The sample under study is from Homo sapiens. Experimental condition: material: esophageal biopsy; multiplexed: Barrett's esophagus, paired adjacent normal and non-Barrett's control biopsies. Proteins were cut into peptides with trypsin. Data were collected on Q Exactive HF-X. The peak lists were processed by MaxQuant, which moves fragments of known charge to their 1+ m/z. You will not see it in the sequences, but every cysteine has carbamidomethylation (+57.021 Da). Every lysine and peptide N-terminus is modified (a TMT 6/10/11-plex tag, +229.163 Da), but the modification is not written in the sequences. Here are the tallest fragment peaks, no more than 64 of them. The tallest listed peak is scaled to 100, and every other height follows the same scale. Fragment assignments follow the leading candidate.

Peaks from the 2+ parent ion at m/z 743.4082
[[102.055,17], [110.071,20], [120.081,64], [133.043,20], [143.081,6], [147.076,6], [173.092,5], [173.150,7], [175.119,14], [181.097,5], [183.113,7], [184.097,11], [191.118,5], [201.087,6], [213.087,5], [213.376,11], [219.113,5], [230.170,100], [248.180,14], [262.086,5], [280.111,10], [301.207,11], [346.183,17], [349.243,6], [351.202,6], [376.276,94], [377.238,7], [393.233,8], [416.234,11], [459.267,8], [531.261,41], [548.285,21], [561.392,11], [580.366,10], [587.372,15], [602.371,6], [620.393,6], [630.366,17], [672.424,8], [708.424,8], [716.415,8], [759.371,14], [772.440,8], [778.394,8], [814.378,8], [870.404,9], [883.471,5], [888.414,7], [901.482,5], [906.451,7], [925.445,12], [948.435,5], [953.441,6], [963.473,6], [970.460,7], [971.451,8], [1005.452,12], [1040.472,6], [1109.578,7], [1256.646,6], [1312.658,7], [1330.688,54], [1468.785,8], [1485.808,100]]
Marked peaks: 376.276 y1 +K | 580.366 y3 +GF | 708.424 y4 +Q | 1109.578 y8 | 377.238 b1 +F | 778.394 b5 | 906.451 b6 +Q | 963.473 b7 +G | 349.243 a1 | 1485.808 prec | 102.055 imm E | 120.081 imm F | 230.170 cleaved tag
Best candidate: FGNTEQGFK (firm, 99%)
Modifications: only the fixed ones | Mass error: -0.7 ppm | Explained intensity: 44% | Bonds covered: 5 of 8 | Protein: E3 SUMO-protein ligase RanBP2 (RANBP2, P49792) | Taxon: Homo sapiens | Neutral mass: 1484.802 Da | Order not fixed by the main ion series: G2-E5